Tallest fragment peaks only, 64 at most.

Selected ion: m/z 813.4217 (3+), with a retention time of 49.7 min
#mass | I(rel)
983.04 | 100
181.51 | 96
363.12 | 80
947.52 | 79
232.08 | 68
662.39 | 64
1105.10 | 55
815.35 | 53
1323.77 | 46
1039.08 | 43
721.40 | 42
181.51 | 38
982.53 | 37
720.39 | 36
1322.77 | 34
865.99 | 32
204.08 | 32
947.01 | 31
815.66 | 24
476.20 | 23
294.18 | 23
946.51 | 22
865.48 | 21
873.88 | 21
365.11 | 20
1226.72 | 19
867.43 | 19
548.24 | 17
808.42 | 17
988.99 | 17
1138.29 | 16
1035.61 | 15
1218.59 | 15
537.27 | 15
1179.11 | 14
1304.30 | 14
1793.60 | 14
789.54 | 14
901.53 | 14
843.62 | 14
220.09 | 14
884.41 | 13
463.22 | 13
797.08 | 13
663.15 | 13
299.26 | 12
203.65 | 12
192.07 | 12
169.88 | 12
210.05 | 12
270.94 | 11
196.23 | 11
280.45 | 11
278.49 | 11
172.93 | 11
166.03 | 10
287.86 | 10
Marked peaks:
294.18: y_2
720.39: y_6
1322.77: y_12
946.51: y_16++
232.08: b_2
363.12: b_3
476.20: b_4
204.08: a_2
463.22: LAYD internal
947.01: y_16++ isotope
1323.77: y_12 isotope
Peptide candidates:
1. C[Carbamidomethyl]AMLAYDYKPPPVIVPTLDFK	90%
PTMs: carbamidomethylation on C1 | Chemical formula: C115H176N24O30S2 | Bond coverage: 7 of 20 | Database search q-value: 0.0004 | Protein match: Uncharacterized protein (CHLRE_12g497200v5, A8JGM3) | Position in protein: 322-342 | Organism: Chlamydomonas reinhardtii | Order taken from the database: C1-A2, Y6-K9, P10-V15, P16-D19, F20-K21

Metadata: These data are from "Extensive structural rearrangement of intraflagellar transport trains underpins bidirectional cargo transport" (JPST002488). Sample organism: Chlamydomonas reinhardtii. Experimental condition: strain: CC-4422 (dhc1b-3, mt+); genotype: dhc1b-3 temperature-sensitive dynein-2 heavy chain mutant; material: cilia; treatment: 34 °C for 10 hours, in situ DSSO cross-linking; medium: Tris-acetate-phosphate (TAP); extract: DSSO cross-linked peptides, size exclusion chromatography fraction; fraction: SEC A4. Enzyme: trypsin. Instrument for these spectra: Orbitrap Eclipse.